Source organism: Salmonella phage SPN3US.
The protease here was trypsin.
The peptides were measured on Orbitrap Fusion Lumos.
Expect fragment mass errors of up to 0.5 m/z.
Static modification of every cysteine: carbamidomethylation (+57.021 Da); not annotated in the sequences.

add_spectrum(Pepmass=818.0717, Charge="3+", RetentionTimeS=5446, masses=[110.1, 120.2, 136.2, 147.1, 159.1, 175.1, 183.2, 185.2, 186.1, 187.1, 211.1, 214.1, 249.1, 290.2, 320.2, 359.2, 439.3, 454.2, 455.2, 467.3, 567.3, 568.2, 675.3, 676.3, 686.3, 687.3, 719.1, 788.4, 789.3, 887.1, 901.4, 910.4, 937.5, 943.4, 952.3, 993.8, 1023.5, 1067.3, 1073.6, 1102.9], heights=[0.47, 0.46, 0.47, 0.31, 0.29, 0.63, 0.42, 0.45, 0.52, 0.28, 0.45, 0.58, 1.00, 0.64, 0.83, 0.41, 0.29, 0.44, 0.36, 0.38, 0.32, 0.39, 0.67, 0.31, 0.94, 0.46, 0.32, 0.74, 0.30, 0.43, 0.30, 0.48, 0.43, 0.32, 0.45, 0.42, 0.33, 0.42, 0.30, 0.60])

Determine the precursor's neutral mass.
The value is 2451.193 Da, the product of (m/z − 1.00728) and 3.

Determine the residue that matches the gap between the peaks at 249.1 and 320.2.
Taking the difference yields 71.1, in agreement with alanine (A), residue mass 71.0.

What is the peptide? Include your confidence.
TM(ox)AFLTSTFHYLLSHPAIDDR (0.99)

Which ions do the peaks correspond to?
110.1 is imm(H), 120.2 is imm(F), 136.2 is imm(Y), 175.1 is y1, 249.1 is b2, 290.2 is y2, 320.2 is b3, 439.3 is a4, 467.3 is b4, 686.3 is y6, 687.3 is y6 iso1, 719.1 is y12^2, 910.4 is y8, 937.5 is y16^2, 993.8 is y17^2, 1023.5 is y9, 1067.3 is y18^2, 1102.9 is y19^2

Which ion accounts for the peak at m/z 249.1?
m/z 249.1 = b2; the first 2 residues (TM), charge 1+.

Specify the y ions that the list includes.
y1, y2, y6, y8, y9, y12, y16, y17, y18 and y19.

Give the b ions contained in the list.
b2, b3 and b4.